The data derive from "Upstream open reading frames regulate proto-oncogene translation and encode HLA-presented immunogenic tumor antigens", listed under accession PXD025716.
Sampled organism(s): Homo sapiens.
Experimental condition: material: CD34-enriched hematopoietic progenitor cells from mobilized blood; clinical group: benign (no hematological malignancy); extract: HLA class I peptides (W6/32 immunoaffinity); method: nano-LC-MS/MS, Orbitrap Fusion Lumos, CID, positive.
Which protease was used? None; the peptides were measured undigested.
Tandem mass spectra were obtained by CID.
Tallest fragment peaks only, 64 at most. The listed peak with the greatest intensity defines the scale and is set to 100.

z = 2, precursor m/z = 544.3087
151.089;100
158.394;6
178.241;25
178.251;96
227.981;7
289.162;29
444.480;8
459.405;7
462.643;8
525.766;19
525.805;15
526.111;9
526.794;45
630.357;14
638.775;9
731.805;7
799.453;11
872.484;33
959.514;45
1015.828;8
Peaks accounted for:
  289.162 y2
  630.357 y5
  799.453 b7
  872.484 y7
  959.514 y8
Putative IDs: {"KSIEVIENR": "99%"}
Mods: none
Elemental formula: C46H82N14O16
Calculated mass: 1086.6033 Da
Precursor mass error: -0.4 ppm
Bonds covered: 4 of 8
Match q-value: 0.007
Protein's organism: Homo sapiens
Observed mass: 1086.603 Da
Residues the ladder does not order: I3-E4, V5-E7, N8-R9